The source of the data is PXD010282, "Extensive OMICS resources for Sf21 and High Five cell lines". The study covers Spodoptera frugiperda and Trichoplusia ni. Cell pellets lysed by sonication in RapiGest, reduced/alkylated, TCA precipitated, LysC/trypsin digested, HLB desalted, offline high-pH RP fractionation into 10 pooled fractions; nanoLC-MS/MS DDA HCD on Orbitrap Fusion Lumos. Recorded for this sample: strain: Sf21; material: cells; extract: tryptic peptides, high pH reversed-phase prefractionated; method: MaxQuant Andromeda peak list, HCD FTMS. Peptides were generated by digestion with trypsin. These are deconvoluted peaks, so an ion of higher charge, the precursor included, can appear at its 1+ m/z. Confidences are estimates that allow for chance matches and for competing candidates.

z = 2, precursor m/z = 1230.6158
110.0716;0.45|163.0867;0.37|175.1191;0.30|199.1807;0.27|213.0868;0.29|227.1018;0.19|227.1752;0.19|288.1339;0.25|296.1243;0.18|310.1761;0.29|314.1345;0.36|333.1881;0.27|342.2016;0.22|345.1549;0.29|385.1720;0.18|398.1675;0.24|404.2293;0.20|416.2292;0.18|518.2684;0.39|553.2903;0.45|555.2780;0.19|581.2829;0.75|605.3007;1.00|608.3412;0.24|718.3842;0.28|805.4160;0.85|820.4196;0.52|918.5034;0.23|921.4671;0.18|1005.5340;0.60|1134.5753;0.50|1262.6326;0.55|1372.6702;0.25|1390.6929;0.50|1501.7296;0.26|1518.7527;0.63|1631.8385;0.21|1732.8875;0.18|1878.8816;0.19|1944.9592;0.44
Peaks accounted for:
175.1191	y(1)+ +R
333.1881	y(3)+ +SA
518.2684	y(5)+ +GQ
605.3007	y(6)+ +S
718.3842	y(7)+ +I
805.4160	y(8)+ +S
918.5034	y(9)+ +L
1005.5340	y(10)+ +S
1134.5753	y(11)+ +E
1262.6326	y(12)+ +Q
1390.6929	y(13)+ +Q
1518.7527	y(14)+ +Q
1631.8385	y(15)+ +L
1732.8875	y(16)+ +T
1944.9592	y(18)+ +PD
227.1752	b(2)+ +LL
342.2016	b(3)+ +D
1372.6702	y(13)-H2O+
1501.7296	y(14)-NH3+
199.1807	a(2)+
213.0868	int. PD
296.1243	int. PDT-H2O
314.1345	int. PDT
555.2780	int. PDTLQ
Top candidate: LLDSSPDTLQQQESLSISGQSAR
Confidence: firm, 99%
PTMs: none
Matched intensity: 65%
Bonds covered: 17 of 22
Order not fixed by the main ion series: P6-D7, G19-Q20, S21-A22